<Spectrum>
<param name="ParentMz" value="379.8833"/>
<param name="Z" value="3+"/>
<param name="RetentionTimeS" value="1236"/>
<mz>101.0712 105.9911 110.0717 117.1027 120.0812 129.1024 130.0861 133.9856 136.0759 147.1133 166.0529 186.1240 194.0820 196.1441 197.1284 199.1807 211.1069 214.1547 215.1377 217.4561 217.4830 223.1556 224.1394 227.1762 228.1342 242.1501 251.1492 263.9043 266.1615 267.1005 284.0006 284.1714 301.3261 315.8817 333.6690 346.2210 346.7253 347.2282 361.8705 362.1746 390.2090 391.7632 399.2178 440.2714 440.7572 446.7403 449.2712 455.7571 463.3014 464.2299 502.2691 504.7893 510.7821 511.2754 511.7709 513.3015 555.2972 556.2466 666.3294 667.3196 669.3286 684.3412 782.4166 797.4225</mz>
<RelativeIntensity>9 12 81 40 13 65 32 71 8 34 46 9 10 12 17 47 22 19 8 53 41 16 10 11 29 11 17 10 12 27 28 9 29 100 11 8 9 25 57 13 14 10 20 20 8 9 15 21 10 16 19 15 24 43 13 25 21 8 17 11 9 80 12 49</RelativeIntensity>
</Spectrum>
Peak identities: 101.0712 [immonium Q] | 110.0717 [immonium H] | 129.1024 [y1-H2O] | 130.0861 [y1-NH3] | 147.1133 [y1] | 211.1069 [b2-NH3] | 228.1342 [b2] | 266.1615 [y2-H2O] | 284.1714 [y2] | 333.6690 [y5-H2O²⁺] | 390.2090 [y6-H2O²⁺] | 399.2178 [y6²⁺] | 440.2714 [y3] | 455.7571 [y7²⁺] | 510.7821 [y8-H2O²⁺] | 511.2754 [y8-NH3²⁺] | 555.2972 [y4] | 666.3294 [y5-H2O] | 667.3196 [y5-NH3] | 684.3412 [y5] | 797.4225 [y6]
Proposed peptide: VQLIEDRHK
Conf.: 0.99
Modifications: none
Calculated monoisotopic mass: 1136.6302 Da
Precursor error: -1.9 ppm
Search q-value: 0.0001
Organism: Mus musculus
Precursor neutral mass: 1136.628 Da
Order taken from the database: V1-Q2

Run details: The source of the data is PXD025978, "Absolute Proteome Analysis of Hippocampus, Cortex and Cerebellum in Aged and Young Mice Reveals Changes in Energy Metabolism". Taxon: Mus musculus. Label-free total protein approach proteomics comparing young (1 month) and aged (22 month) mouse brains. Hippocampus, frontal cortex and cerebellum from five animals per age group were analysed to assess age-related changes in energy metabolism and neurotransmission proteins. Digest: trypsin. Measured on Q Exactive HF (HCD).